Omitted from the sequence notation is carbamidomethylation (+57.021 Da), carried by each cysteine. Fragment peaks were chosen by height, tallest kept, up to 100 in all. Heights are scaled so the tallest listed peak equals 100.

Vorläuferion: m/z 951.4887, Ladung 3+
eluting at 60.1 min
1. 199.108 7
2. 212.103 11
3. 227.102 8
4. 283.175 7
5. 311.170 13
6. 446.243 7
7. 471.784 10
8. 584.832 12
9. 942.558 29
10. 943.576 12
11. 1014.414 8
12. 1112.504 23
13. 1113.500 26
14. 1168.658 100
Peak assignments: 942.558 y(9) | 471.784 y(9)²⁺ | 1168.658 y(11) +PE | 584.832 y(11)²⁺ | 1112.504 b(9) | 199.108 internal PE-CO | 212.103 internal PN | 227.102 internal PE | 311.170 internal VPN | 1113.500 b(9)+i
Peptide: VMEFYDDLVPNVYVPEPSVTNAILK - 60%

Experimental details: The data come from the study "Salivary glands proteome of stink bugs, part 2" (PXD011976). Taxonomy: Nezara viridula. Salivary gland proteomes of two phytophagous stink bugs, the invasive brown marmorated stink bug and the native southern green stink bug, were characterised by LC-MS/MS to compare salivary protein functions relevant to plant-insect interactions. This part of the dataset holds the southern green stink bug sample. The sample: material: salivary glands; sex and stage: mature female; extract: soluble protein extract, trypsin digest. Cleaved with trypsin. The spectra were recorded on Q Exactive Plus.